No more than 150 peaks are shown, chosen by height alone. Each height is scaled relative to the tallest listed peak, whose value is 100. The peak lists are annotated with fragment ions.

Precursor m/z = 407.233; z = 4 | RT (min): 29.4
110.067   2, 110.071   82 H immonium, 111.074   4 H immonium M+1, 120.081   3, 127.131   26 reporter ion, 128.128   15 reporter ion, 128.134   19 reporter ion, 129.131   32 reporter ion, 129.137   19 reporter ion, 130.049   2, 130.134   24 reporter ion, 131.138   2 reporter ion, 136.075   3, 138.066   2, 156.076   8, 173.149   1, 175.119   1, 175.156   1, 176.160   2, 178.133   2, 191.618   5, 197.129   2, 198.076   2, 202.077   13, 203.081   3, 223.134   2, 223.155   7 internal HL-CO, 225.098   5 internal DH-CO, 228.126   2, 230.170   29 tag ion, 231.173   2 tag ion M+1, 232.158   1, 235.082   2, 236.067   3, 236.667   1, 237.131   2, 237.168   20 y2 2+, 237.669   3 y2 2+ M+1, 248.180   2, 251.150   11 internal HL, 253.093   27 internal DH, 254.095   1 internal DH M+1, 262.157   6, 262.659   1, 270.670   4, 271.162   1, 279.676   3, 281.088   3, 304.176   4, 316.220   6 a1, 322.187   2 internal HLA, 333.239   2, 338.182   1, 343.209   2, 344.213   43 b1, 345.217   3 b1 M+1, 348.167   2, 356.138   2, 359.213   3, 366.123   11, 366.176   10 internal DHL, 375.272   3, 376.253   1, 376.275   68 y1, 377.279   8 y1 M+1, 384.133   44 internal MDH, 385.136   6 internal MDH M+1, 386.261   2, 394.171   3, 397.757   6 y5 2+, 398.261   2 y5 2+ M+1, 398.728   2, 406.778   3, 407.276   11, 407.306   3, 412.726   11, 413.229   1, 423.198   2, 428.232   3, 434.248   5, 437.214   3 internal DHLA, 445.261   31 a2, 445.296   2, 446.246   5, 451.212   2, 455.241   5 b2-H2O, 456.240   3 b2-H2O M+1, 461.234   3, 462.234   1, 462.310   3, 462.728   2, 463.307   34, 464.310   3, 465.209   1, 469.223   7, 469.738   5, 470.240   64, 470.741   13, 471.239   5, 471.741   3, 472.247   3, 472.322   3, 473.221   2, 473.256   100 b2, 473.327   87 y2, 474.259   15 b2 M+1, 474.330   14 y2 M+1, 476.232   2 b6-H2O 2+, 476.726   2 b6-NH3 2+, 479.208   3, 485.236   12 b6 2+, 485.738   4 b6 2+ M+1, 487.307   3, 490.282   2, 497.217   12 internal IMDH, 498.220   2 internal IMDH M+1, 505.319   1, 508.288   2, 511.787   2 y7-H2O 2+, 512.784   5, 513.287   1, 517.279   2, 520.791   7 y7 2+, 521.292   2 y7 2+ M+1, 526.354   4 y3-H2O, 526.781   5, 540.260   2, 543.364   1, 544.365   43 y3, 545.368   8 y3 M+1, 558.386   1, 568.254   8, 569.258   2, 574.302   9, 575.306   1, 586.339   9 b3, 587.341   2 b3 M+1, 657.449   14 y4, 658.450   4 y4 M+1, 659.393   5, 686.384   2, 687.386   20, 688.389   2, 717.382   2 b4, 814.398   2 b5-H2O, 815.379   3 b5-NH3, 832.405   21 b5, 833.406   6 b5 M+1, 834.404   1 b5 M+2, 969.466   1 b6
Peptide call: (tmt)-NEIMDHLAPK(tmt) [99%]
PTMs: a TMT 6/10/11-plex tag on the N-terminus and a TMT 6/10/11-plex tag on K10 | Matched intensity: 70% | Bonds covered: 9 of 9 | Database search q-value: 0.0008 | Precursor neutral mass: 1624.903 Da

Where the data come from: The biological material was derived from Chryseobacterium sp. P567. The proteins had been digested by trypsin. Which instrument and fragmentation? Orbitrap Exploris 480 and HCD.